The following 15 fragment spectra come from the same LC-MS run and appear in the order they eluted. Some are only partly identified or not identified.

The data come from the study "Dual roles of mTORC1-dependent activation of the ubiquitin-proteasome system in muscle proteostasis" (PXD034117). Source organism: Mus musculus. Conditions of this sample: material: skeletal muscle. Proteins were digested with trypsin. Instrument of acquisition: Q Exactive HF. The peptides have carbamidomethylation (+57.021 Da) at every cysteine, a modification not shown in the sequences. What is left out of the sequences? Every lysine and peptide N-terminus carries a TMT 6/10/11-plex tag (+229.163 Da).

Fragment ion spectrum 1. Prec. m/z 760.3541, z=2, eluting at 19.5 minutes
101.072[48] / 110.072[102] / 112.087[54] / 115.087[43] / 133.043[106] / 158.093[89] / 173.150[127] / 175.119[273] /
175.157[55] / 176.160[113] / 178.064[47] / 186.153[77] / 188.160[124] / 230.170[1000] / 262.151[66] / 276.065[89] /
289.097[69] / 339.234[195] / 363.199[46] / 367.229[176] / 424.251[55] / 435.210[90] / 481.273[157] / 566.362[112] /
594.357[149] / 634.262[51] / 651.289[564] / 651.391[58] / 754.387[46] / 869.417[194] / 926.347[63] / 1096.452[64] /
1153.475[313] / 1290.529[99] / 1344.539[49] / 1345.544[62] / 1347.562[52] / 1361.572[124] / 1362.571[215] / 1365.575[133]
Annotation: {"101.07": "immonium Q", "110.07": "immonium H", "112.09": "immonium R-NH3", "133.04": "immonium C(cam)", "158.09": "y1-NH3", "175.12": "y1", "230.17": "tag ion", "262.15": "y2", "276.07": "int. CD", "289.10": "int. CQ", "339.23": "a1", "363.20": "y3", "367.23": "b1", "424.25": "b2", "435.21": "b6²⁺", "481.27": "b3", "566.36": "a4", "594.36": "b4", "634.26": "y5-NH3", "651.29": "y5", "754.39": "b5", "869.42": "b6", "926.35": "y7", "1096.45": "y9", "1153.48": "y10"}
Ranked matches:
1. HGGICDCQTSR (99%)
Modified residues: only the fixed ones | Order taken from the database: C7-Q8

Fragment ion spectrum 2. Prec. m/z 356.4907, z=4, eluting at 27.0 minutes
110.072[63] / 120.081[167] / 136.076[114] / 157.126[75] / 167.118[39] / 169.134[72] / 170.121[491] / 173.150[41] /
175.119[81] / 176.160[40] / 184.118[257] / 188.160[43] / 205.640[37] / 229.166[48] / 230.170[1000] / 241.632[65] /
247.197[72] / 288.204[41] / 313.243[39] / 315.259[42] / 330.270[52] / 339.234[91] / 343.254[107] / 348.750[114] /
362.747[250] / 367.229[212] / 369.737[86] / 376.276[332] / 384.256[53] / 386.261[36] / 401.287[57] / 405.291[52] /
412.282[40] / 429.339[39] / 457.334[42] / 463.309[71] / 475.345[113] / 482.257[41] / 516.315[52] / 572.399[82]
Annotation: -
Ranked matches: not identified

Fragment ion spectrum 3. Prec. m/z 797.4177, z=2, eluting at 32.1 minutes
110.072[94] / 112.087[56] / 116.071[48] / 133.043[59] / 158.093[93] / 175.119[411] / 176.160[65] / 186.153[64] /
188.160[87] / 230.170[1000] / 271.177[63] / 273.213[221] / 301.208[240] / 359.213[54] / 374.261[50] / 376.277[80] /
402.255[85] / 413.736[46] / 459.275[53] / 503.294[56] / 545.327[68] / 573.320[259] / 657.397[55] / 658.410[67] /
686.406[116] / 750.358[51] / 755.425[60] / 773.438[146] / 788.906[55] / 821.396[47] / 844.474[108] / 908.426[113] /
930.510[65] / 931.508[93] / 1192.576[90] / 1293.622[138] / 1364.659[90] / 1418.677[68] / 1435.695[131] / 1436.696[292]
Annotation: {"112.09": "immonium R-NH3", "133.04": "immonium C(cam)", "158.09": "y1-NH3", "175.12": "y1", "230.17": "tag ion", "271.18": "y2-NH3", "273.21": "a1", "301.21": "b1", "374.26": "a2", "402.26": "b2", "459.28": "b3", "503.29": "y5", "545.33": "a4", "573.32": "b4", "658.41": "a5", "686.41": "b5", "750.36": "y7", "755.43": "b6-H2O", "773.44": "b6", "788.91": "precursor-NH3²⁺", "821.40": "y8", "844.47": "b7", "908.43": "y9", "931.51": "b8", "1192.58": "y12", "1293.62": "y13"}
Ranked matches:
1. ATGNLSASCGSALR (99%)
Modified residues: only the fixed ones | Order taken from the database: G10-L13

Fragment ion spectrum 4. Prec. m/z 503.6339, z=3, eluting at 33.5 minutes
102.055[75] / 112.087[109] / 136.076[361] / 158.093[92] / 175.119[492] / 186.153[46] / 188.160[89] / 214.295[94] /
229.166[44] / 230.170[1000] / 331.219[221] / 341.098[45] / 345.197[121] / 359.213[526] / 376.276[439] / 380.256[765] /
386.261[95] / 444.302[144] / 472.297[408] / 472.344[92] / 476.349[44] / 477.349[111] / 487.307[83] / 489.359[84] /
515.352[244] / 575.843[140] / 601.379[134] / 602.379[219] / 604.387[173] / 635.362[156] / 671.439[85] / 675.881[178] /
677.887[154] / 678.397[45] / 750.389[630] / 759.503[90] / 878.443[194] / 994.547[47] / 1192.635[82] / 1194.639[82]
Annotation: {"102.06": "immonium E", "112.09": "immonium R-NH3", "136.08": "immonium Y", "158.09": "y1-NH3", "175.12": "y1", "230.17": "tag ion", "331.22": "a1", "359.21": "b1", "380.26": "y5²⁺", "444.30": "a2", "472.30": "b2", "515.35": "y2-NH3", "575.84": "y8²⁺", "635.36": "b3", "671.44": "y4-NH3", "750.39": "b4", "759.50": "y5", "878.44": "b6"}
Ranked matches:
1. ELYDAGVKR (99%)
Modified residues: only the fixed ones | Order taken from the database: A5-G6, V7-K8

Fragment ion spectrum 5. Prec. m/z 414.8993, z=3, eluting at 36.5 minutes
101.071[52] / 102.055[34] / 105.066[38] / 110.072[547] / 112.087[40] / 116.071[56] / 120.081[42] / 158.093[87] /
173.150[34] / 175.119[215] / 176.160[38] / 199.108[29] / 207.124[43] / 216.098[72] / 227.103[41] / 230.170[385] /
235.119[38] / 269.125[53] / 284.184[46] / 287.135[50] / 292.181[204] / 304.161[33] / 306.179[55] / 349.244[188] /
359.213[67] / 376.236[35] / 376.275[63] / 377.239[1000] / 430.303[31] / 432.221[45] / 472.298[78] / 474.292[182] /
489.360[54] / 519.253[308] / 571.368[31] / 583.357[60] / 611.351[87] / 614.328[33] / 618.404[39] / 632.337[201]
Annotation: {"101.07": "immonium Q", "102.06": "immonium E", "110.07": "immonium H", "112.09": "immonium R-NH3", "120.08": "immonium F", "158.09": "y1-NH3", "175.12": "y1", "207.12": "int. PH-CO", "216.10": "int. SQ", "230.17": "tag ion", "235.12": "int. PH", "287.14": "y2-NH3", "304.16": "y2", "306.18": "b3²⁺", "349.24": "a1", "377.24": "b1", "432.22": "y3", "474.29": "b2", "519.25": "y4", "583.36": "a3", "611.35": "b3", "614.33": "y5-H2O", "632.34": "y5"}
Ranked matches:
1. FPHLSQER (99%)
Modified residues: only the fixed ones | Order taken from the database: none

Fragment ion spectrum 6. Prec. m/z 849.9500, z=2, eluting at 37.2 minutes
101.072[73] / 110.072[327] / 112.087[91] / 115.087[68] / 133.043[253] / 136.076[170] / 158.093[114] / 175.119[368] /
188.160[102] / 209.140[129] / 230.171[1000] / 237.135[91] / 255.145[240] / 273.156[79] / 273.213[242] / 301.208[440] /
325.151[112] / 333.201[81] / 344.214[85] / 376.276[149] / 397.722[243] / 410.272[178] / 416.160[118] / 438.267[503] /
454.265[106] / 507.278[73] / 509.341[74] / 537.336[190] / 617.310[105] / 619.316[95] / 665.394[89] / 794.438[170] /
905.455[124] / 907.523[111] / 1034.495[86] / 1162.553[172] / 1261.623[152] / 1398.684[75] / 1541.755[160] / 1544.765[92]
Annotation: {"101.07": "immonium Q", "110.07": "immonium H", "112.09": "immonium R-NH3", "133.04": "immonium C(cam)", "158.09": "y1-NH3", "175.12": "y1", "209.14": "int. HV-CO", "230.17": "tag ion", "237.14": "int. HV", "273.21": "a1", "301.21": "b1", "410.27": "a2", "438.27": "b2", "454.27": "b6²⁺", "509.34": "a3", "537.34": "b3", "665.39": "b4", "794.44": "b5", "905.46": "y7", "907.52": "b6", "1034.50": "y8", "1162.55": "y9", "1261.62": "y10", "1398.68": "y11"}
Ranked matches:
1. AHVQELLQCSER (99%)
Modified residues: only the fixed ones | Order taken from the database: L7-E11

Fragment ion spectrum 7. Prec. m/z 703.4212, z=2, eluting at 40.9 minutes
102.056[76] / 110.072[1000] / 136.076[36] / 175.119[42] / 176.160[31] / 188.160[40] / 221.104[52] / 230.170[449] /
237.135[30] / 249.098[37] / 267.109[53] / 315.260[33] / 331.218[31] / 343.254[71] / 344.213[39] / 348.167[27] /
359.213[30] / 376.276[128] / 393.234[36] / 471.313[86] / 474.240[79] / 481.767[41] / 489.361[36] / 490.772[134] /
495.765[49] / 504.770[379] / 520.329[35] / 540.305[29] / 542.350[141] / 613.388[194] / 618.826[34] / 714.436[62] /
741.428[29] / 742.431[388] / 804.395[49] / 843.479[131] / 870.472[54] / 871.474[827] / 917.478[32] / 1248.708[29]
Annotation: {"102.06": "immonium E", "230.17": "tag ion", "331.22": "a1", "359.21": "b1", "376.28": "y1", "474.24": "b2", "489.36": "y2", "804.40": "b5", "917.48": "b6"}
Ranked matches:
1. EDTQTLLK (90%)
Modified residues: only the fixed ones | Order taken from the database: T3-T5

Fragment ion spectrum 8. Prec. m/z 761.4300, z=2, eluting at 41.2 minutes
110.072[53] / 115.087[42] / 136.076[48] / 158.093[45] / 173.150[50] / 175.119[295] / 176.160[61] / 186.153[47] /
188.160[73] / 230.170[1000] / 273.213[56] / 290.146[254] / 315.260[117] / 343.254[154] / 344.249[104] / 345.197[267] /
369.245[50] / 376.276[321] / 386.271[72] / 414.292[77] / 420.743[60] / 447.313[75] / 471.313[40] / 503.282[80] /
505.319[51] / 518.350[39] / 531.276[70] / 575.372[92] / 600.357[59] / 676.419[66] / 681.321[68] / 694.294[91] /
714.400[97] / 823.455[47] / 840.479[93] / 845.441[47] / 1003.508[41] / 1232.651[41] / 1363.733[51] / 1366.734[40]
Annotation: -
Ranked matches: unassigned

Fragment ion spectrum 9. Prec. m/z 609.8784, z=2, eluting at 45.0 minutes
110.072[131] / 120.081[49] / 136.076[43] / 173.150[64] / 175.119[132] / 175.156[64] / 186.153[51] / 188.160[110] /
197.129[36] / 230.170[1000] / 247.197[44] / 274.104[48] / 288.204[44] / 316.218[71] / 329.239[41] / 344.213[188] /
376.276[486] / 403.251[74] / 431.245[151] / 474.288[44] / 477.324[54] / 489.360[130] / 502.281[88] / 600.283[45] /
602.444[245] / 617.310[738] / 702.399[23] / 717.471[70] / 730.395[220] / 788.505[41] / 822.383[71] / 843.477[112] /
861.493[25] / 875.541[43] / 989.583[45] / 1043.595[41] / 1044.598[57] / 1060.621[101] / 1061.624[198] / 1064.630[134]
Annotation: {"230.17": "tag ion", "274.10": "int. SEG", "316.22": "a1", "344.21": "b1", "376.28": "y1", "403.25": "a2", "431.25": "b2", "489.36": "y2", "600.28": "b4-NH3", "602.44": "y3", "617.31": "b4", "702.40": "a5", "730.40": "b5", "788.51": "y5", "843.48": "b6", "875.54": "y6"}
Ranked matches:
1. NSEGLLK (95%)
Modified residues: only the fixed ones | Order taken from the database: E3-G4

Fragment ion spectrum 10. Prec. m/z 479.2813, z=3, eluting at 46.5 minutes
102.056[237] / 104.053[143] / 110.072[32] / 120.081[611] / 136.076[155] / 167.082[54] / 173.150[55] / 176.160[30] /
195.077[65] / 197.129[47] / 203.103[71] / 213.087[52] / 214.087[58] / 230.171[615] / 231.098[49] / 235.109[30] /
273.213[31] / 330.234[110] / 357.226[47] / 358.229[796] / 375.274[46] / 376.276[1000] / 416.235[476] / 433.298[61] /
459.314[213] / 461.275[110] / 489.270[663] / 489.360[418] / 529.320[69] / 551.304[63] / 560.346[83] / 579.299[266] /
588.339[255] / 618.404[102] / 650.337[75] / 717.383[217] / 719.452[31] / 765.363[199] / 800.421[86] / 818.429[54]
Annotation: {"102.06": "immonium E", "104.05": "immonium M", "203.10": "int. ET-CO", "213.09": "int. ET-H2O", "230.17": "tag ion", "231.10": "int. ET", "330.23": "a1", "358.23": "b1", "376.28": "y1", "416.24": "y5-NH3²⁺", "461.28": "a2", "489.27": "b2", "489.36": "y2", "560.35": "a3", "588.34": "b3", "618.40": "y3", "717.38": "b4", "719.45": "y4", "800.42": "b5-H2O", "818.43": "b5"}
Ranked matches:
1. QMVETELK (99%)
Modified residues: only the fixed ones | Order taken from the database: none

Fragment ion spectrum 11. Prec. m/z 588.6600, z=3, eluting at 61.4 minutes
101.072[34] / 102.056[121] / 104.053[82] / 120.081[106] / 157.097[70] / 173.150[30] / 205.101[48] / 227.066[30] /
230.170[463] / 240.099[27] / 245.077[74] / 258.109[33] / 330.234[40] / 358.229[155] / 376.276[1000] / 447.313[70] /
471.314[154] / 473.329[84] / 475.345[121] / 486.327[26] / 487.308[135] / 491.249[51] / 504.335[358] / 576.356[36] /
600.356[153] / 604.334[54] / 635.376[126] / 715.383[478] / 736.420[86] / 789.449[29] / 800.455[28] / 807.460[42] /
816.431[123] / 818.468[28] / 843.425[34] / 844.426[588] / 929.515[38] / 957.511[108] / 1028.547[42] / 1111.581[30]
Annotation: {"101.07": "immonium Q", "102.06": "immonium E", "104.05": "immonium M", "227.07": "int. ED-H2O", "230.17": "tag ion", "245.08": "int. ED", "330.23": "a1", "358.23": "b1", "376.28": "y1", "471.31": "b2", "486.33": "y2-H2O", "487.31": "y2-NH3", "504.34": "y2", "600.36": "b3", "635.38": "y3", "715.38": "b4", "736.42": "y4", "789.45": "y5-H2O", "807.46": "y5", "816.43": "a5", "844.43": "b5", "929.52": "a6", "957.51": "b6", "1028.55": "b7", "1111.58": "b8-H2O"}
Ranked matches:
1. QLEDELATMQK (99%)
Modified residues: only the fixed ones | Order taken from the database: none

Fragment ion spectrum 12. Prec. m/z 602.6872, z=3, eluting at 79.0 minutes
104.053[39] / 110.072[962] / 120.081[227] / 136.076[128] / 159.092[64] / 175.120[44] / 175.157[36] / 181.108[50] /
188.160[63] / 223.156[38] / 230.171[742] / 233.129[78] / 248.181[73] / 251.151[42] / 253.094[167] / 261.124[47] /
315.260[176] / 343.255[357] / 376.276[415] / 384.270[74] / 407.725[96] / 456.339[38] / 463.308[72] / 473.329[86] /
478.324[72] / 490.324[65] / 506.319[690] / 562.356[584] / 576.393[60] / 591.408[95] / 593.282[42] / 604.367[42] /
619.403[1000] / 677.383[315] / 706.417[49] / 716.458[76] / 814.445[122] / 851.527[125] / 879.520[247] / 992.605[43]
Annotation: {"110.07": "immonium H", "136.08": "immonium Y", "159.09": "immonium W", "223.16": "int. LH-CO", "230.17": "tag ion", "233.13": "int. PY-CO", "251.15": "int. LH", "253.09": "int. HD", "261.12": "int. PY", "315.26": "a1", "343.26": "b1", "376.28": "y1", "407.73": "y4²⁺", "478.32": "a2", "506.32": "b2", "562.36": "y2", "591.41": "a3", "619.40": "b3", "677.38": "y3", "716.46": "b4", "814.45": "y4", "851.53": "a5", "879.52": "b5", "992.61": "b6"}
Ranked matches:
1. IYLPYLHDWK (99%)
Modified residues: only the fixed ones | Order taken from the database: none

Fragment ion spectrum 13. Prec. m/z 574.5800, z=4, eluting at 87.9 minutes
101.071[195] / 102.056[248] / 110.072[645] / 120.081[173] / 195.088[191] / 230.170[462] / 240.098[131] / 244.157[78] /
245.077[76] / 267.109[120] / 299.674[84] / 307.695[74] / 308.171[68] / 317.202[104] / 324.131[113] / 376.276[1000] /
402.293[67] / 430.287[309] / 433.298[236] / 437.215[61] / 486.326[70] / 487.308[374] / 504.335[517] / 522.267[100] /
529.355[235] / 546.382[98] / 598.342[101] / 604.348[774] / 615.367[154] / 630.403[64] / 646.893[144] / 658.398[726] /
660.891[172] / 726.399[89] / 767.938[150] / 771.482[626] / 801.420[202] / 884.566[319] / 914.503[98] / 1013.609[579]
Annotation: {"101.07": "immonium Q", "102.06": "immonium E", "110.07": "immonium H", "195.09": "int. HG", "230.17": "tag ion", "244.16": "y2-NH3²⁺", "245.08": "int. DE", "267.11": "int. EH", "308.17": "int. HGL", "317.20": "b1", "324.13": "int. EHG", "376.28": "y1", "402.29": "a2", "430.29": "b2", "437.22": "int. IEHG", "486.33": "y2-H2O", "487.31": "y2-NH3", "504.34": "y2", "529.36": "b3", "604.35": "b9²⁺", "615.37": "y3-NH3", "630.40": "a4", "658.40": "b4", "660.89": "b10²⁺", "767.94": "b12²⁺", "771.48": "b5", "884.57": "b6", "1013.61": "b7"}
Ranked matches:
1. SLVEIIEHGLVDEQQK (99%)
Modified residues: only the fixed ones | Order taken from the database: H8-G9, V11-D12, E13-Q14

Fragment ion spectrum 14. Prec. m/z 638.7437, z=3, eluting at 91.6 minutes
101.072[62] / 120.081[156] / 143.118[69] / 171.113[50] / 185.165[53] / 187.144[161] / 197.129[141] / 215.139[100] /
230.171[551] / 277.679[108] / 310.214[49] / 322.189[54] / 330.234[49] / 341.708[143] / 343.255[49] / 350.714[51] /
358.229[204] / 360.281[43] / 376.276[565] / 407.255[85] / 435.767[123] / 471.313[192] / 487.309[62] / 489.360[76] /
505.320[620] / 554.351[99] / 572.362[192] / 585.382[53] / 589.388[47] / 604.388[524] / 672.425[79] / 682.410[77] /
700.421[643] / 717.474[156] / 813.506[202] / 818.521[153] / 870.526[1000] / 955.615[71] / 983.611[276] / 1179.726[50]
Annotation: {"101.07": "immonium Q", "143.12": "int. LG-CO", "171.11": "int. LG", "187.14": "int. LT-CO", "197.13": "int. LT-H2O", "215.14": "int. LT", "230.17": "tag ion", "330.23": "a1", "358.23": "b1", "376.28": "y1", "471.31": "b2", "487.31": "y2-H2O", "505.32": "y2", "554.35": "b3-H2O", "572.36": "b3", "604.39": "y3", "672.43": "a4", "682.41": "b4-H2O", "700.42": "b4", "717.47": "y4", "813.51": "b5", "818.52": "y5", "870.53": "b6", "955.62": "a7", "983.61": "b7", "1179.73": "b9-H2O"}
Ranked matches:
1. QLTQLGLLTLVEK (99%)
Modified residues: only the fixed ones | Order taken from the database: none

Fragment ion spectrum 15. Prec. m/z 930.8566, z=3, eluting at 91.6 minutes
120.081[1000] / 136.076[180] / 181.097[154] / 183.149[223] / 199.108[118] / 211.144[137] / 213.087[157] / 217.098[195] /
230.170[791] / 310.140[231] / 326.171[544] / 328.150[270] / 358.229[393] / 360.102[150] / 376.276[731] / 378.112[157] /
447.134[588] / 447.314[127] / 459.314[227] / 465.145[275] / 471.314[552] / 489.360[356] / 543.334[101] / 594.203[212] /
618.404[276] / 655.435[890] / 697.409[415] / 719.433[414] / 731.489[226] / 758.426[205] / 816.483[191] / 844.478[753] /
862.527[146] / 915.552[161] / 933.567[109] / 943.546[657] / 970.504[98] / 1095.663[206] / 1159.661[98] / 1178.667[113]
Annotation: {"120.08": "immonium F", "136.08": "immonium Y", "181.10": "int. PT-H2O", "183.15": "int. LP-CO", "199.11": "int. PT", "211.14": "int. LP", "230.17": "tag ion", "310.14": "int. PTE-H2O", "326.17": "int. PLD", "328.15": "int. PTE", "358.23": "b1", "376.28": "y1", "459.31": "y2-CH4SO", "471.31": "b2", "655.44": "y4-CH4SO", "697.41": "b4", "719.43": "y4", "816.48": "a5", "844.48": "b5", "915.55": "a6", "943.55": "b6", "1095.66": "y8-CH4SO", "1159.66": "y8"}
Ranked matches:
1. QLPEFVPLDYSIPTEIPVM(ox)K (90%)
Modified residues: oxidation on M19 | Order taken from the database: P3-E4, P7-I12, P13-I16, P17-M19